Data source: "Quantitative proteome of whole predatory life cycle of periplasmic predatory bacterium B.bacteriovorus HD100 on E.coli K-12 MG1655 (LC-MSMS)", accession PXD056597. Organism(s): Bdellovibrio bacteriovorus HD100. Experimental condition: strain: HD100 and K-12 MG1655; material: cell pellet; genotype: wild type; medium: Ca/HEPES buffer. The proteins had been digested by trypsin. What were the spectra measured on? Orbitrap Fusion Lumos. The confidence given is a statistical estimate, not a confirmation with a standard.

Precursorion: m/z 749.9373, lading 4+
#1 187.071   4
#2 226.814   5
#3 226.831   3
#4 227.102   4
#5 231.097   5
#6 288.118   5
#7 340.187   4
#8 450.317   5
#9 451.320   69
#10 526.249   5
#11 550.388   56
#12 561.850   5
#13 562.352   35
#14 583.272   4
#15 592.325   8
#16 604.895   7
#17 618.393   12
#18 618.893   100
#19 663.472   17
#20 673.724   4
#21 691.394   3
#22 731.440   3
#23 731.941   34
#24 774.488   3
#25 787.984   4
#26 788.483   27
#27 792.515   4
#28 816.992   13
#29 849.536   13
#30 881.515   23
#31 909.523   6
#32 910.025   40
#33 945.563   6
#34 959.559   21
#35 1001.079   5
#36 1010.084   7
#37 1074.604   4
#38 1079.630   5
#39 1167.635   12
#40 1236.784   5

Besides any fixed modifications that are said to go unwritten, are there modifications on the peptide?
Yes. Modification list: a TMTpro tag on the N-terminus, a TMTpro tag on K5 and a TMTpro tag on K20.

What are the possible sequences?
{"[TMTpro]-ATDVK[TMTpro]LPELGEGVTEGELVK[TMTpro]": 0.99}

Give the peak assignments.
| m/z | ion |
|---|---|
| 618.893 | b6^2 |
| 451.320 | y1 |
| 550.388 | y2 |
| 910.025 | b12^2 |
| 562.352 | b5^2 |
| 731.941 | b8^2 |
| 788.483 | b9^2 |
| 881.515 | b11^2 |
| 959.559 | b13^2 |
| 663.472 | y3 |
| 816.992 | b10^2 |
| 849.536 | y5 |
| 1167.635 | b17^2 |
| 592.325 | b3 |
| 1010.084 | b14^2 |
| 231.097 | int. TE |
| 288.118 | int. TEG |
| 1001.079 | b14-H2O^2 |
| 526.249 | int. PELGE |
| 1236.784 | b6 |
| 1079.630 | y7 |
| 583.272 | int. PELGEG |
| 792.515 | y4 |
| 187.071 | int. GE |
| 1074.604 | b15^2 |
| 340.187 | int. LPE |
| 227.102 | int. PE |
| 691.394 | b4 |

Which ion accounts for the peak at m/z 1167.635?
The ion b17^2 accounts for m/z 1167.635: the first 17 residues (ATDVKLPELGEGVTEGE), charge 2+.

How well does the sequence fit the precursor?
The expected m/z is 749.9389, making the error -2.1 ppm.

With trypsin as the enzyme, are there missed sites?
1, namely after K5.

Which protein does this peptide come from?
Dihydrolipoamide acetyltransferase component of pyruvate dehydrogenase complex (pdhC, Q6MPR6), residues 11 to 30.